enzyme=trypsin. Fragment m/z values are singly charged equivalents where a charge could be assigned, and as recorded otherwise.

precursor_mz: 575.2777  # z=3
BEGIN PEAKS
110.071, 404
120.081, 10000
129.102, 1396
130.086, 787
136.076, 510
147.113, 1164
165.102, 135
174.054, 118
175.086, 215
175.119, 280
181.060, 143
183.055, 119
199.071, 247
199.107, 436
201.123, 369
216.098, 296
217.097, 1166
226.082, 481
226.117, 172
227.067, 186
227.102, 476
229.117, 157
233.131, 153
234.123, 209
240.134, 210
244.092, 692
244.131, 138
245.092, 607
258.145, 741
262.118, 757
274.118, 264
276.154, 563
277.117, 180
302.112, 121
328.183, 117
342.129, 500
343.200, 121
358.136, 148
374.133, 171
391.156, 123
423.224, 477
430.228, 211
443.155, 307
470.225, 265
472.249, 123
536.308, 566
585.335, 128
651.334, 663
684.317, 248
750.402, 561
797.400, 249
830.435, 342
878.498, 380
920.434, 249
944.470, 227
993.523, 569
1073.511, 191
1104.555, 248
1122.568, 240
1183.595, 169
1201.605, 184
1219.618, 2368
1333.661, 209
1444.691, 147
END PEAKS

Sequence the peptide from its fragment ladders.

Taking the precursor at m/z 575.2777 with its charge of 3+, we get a neutral mass of 1722.811 Da.

Start at 19.018 (water plus a proton) and follow the y series from the C-terminus:
y1 147.113: +128.095 = K
y2 276.154: +129.041 = E
y3 423.224: +147.070 = F
y4 536.308: +113.084 = L/I
y5 651.334: +115.026 = D
y6 750.402: +99.068 = V
y7 878.498: +128.096 = K
y8 993.523: +115.025 = D
y9 1122.568: +129.045 = E
y10 1219.618: +97.050 = P
y11 1333.661: +114.043 = N
From the last y ion up to MH+: 390.16 = a gap of unknown composition

b ions in order from the N-terminus, measured from a proton (1.007):
b2 262.118: +261.111 = a gap that fits F + N (order open)
b3 391.156: +129.038 = E

These singly charged ions give only part of the sequence: (261.111 Da)ENPEDKVDLFEK. Read L as L or I.

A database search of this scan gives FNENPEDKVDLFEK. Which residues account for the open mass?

FN accounts for the 261.111 gap (calc. 261.111).
Peptide mass: 1722.810 Da (calculated).

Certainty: almost certain
Peak identities: imm. F at 120.081, y10 at 1219.618, y1-H2O at 129.102, y1 at 147.113, y1-NH3 at 130.086, b2 at 262.118, y2-H2O at 258.145, internal-NE at 244.092, y5 at 651.334, b2-NH3 at 245.092, y8 at 993.523, y4 at 536.308, y2 at 276.154, y6 at 750.402, internal-PED at 342.129, internal-NE-H2O at 226.082, y3 at 423.224, internal-PE at 227.102, internal-PE-CO at 199.107, y7 at 878.498, internal-DL-CO at 201.123, internal-NE-CO at 216.098, internal-PEDK at 470.225, y9-H2O at 1104.555, internal-PEDKVD at 684.317, y9 at 1122.568, a2 at 234.123, y11 at 1333.661, y10-H2O at 1201.605, internal-FE at 277.117, b3-NH3 at 374.133, internal-DL at 229.117, internal-NEN at 358.136, y12-H2O at 1444.691, internal-DK at 244.131, b3 at 391.156, internal-DKV at 343.200